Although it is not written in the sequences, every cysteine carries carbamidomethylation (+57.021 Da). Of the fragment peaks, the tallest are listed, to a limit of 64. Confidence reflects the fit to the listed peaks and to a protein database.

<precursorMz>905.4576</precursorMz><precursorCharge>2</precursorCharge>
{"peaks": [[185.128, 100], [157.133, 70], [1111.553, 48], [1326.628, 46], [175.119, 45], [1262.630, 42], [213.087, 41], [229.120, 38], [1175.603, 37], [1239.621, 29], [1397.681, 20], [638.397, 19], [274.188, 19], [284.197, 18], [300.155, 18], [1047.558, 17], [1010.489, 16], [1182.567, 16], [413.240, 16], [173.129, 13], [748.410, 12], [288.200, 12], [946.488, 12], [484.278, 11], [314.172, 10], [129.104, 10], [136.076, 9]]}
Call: AIVEASGATFDDVVM(+15.99)LR - 0.99
PTMs: oxidation on M15
Calculated mass: 1808.8979 Da
Intensity explained: 75%
Bond coverage: 11 of 16
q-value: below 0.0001
Source protein: RidA family protein (NMQ05_05565, A0ACD4B9K1)
Residues: 63-79
Measured neutral mass: 1808.901 Da
Order not shown by the fragments: A1-I2, F10-D11, D12-M15
Interpreted peaks: 175.119 is y1, 288.200 is y2, 748.410 is y6, 1010.489 is y8, 1111.553 is y9, 1182.567 is y10, 1239.621 is y11, 1326.628 is y12, 1397.681 is y13, 185.128 is b2, 284.197 is b3, 413.240 is b4, 484.278 is b5, 1175.603 is y11-CH4SO, 157.133 is a2, 229.120 is int VE, 300.155 is int VEA, 314.172 is int DVV

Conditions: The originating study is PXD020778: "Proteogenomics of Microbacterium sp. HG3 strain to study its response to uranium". In terms of species, the sample is from Microbacterium sp. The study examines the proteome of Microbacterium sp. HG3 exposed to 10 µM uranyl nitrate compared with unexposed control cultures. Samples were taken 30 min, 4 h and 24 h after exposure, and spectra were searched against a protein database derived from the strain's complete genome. The sample: strain: HG3. The enzyme used for digestion was trypsin. The instrument in this experiment was Q Exactive HF.